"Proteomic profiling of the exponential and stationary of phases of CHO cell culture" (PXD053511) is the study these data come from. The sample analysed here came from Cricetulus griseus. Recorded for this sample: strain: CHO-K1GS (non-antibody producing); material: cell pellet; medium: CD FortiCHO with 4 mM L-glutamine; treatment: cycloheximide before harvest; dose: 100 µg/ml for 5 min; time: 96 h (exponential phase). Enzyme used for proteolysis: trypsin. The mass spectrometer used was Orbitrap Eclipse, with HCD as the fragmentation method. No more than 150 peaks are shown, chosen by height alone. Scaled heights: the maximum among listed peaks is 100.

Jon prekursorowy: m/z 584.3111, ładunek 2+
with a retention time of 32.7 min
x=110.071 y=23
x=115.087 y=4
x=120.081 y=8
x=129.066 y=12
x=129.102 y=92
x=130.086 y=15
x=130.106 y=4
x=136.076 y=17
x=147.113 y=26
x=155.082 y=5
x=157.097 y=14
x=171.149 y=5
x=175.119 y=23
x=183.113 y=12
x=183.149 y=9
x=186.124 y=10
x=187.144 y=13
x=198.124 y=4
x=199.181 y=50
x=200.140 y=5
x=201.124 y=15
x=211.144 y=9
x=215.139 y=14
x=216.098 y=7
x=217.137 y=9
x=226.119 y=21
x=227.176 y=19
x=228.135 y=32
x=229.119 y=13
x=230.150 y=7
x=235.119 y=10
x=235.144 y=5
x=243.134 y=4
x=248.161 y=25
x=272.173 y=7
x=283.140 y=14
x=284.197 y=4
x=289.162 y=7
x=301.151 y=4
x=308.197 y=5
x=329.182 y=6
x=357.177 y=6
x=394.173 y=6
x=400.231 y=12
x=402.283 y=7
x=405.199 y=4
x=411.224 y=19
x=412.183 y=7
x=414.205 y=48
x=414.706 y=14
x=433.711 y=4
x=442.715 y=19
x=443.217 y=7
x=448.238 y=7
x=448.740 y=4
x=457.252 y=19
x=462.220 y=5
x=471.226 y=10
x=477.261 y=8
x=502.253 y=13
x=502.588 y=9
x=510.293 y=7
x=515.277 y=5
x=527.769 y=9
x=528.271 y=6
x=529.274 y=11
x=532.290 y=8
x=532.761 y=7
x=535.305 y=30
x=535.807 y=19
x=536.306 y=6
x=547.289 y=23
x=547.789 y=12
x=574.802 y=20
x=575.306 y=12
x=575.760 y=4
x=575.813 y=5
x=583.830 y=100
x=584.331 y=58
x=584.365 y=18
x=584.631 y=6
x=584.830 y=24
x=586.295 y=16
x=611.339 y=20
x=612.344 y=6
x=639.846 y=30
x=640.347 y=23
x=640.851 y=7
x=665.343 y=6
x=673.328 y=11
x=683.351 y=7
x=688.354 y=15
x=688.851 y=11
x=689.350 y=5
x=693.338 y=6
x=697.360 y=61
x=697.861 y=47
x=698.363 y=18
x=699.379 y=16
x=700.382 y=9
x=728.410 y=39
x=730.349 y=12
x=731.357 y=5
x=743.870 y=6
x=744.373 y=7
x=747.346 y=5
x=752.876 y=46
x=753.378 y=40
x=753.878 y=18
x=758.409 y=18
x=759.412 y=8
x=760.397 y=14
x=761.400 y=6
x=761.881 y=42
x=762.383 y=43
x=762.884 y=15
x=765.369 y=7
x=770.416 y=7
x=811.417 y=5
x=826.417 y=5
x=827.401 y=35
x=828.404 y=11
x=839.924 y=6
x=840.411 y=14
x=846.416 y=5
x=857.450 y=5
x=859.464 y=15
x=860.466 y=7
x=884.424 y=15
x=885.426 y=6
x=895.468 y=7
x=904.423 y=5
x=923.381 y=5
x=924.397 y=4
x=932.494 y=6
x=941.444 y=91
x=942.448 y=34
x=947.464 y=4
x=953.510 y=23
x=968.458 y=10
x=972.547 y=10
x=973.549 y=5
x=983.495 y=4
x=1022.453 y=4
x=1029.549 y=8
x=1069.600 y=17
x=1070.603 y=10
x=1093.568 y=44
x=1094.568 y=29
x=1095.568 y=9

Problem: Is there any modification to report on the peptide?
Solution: Modifications to report: none.

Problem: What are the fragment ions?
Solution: 175.119 = y1+; 199.181 = a2+; 226.119 = internal-GAP; 227.176 = b2+; 228.135 = internal-LGG; 272.173 = y2+; 283.140 = internal-GGAP; 284.197 = b3+; 400.231 = y4+; 405.199 = y9-H2O++; 414.205 = y9++; 414.706 = y9++ iso1; 433.711 = y10-H2O++; 442.715 = y10++; 443.217 = y10++ iso1; 457.252 = y5+; 462.220 = y11-H2O++; 471.226 = y11++; 527.769 = y12++; 528.271 = y12++ iso1; 586.295 = y6+; 673.328 = y7+; 730.349 = y8+; 731.357 = y8+ iso1; 827.401 = y9+; 828.404 = y9+ iso1; 884.424 = y10+; 885.426 = y10+ iso1; 941.444 = y11+; 942.448 = y11+ iso1

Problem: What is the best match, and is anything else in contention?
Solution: LLGGPGSEGGAPR - almost certain

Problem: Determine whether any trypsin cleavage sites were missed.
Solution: None were missed.

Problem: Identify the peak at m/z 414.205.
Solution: The ion y9++ accounts for m/z 414.205: the last 9 residues (PGSEGGAPR), charge 2+.